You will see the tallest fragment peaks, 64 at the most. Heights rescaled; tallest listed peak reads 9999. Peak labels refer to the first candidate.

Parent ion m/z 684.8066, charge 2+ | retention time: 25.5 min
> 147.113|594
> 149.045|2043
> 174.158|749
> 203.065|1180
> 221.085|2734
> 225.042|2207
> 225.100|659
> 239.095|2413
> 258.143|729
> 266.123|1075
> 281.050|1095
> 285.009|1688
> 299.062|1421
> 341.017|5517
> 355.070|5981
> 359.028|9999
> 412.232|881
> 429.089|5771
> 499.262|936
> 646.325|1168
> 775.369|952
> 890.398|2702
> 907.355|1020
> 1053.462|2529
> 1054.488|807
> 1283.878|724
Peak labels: 147.113: y1+ | 203.065: b2+ | 258.143: y2-NH3+ | 412.232: y3+ | 499.262: y4+ | 646.325: y5+ | 775.369: y6+ | 890.398: y7+ | 1053.462: y8+
Call: SDIYDEFSHQK (prob. 0.99)
PTMs: none | Theoretical neutral mass: 1367.5994 Da | Mass error: -0.5 ppm | Intensity explained: 20% | Observed mass: 1367.599 Da | Residues the ladder does not order: S1-D2, H9-Q10

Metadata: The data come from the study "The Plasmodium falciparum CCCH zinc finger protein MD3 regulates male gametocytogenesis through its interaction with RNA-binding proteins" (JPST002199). Sample conditions: organism: Plasmodium falciparum. Protein cleavage by trypsin. Fragmentation technique: HCD.